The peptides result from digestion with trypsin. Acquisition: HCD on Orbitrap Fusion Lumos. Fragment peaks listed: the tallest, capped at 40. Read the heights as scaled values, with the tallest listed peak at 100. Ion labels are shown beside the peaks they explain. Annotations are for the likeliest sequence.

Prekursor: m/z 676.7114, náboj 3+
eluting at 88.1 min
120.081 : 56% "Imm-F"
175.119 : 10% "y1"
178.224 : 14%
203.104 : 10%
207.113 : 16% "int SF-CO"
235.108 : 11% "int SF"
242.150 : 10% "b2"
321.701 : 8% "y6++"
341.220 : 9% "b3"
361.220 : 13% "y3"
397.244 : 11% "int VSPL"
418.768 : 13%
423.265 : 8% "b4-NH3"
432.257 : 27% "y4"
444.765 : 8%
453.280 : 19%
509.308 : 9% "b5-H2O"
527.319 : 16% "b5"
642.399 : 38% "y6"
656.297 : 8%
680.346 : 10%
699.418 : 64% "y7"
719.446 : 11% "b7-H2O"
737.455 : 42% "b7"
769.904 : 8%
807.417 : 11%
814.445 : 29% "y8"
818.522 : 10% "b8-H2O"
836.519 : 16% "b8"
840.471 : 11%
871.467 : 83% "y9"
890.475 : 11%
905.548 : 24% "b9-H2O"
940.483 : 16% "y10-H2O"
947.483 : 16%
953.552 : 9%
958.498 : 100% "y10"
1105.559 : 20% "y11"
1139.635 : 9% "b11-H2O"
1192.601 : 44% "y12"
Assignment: QLVVSPLVSFSGDGPIASVR 0.99
Mods: none
Molecular formula: C91H150N24O28
Backbone bonds with an ion: 14 of 19
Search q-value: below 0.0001